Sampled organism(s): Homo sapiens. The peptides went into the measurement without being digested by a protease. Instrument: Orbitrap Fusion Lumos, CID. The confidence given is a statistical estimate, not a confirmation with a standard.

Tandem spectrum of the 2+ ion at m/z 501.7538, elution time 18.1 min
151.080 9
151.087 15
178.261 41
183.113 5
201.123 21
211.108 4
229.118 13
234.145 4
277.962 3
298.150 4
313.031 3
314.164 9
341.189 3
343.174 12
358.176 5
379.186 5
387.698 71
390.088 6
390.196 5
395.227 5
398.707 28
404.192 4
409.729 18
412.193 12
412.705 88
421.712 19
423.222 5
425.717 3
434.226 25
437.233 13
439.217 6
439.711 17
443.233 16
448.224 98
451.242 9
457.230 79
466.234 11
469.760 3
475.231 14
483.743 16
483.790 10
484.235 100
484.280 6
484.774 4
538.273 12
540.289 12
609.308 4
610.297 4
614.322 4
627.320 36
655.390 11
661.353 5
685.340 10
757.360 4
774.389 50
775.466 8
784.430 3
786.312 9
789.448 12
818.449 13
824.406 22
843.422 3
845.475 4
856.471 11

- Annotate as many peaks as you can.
  201.123 (a(2)); 211.108 (b(2)-H2O); 229.118 (b(2)); 298.150 (y(3)); 314.164 (y(6)++); 358.176 (b(3)-H2O); 379.186 (y(7)-NH3++); 387.698 (y(7)++); 412.193 (y(4)); 412.705 (b(7)-H2O++); 421.712 (b(7)++); 437.233 (y(8)++); 448.224 (b(8)-H2O++); 451.242 (internal KNHA); 457.230 (b(8)++); 540.289 (y(5)); 609.308 (y(6)-H2O); 610.297 (y(6)-NH3); 627.320 (y(6)); 757.360 (y(7)-NH3); 774.389 (y(7)); 824.406 (b(7)-H2O)

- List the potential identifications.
  EVFSKNHAA (confidence 0.99)

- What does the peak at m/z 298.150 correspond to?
  m/z 298.150, ion y(3), the last 3 residues (HAA), charge 1+.

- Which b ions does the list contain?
  b2, b7 and b8.

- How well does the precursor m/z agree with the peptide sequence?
  Calculated m/z: 501.7538; error: 0.0 ppm.

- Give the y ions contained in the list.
  y3, y4, y5, y6, y7 and y8.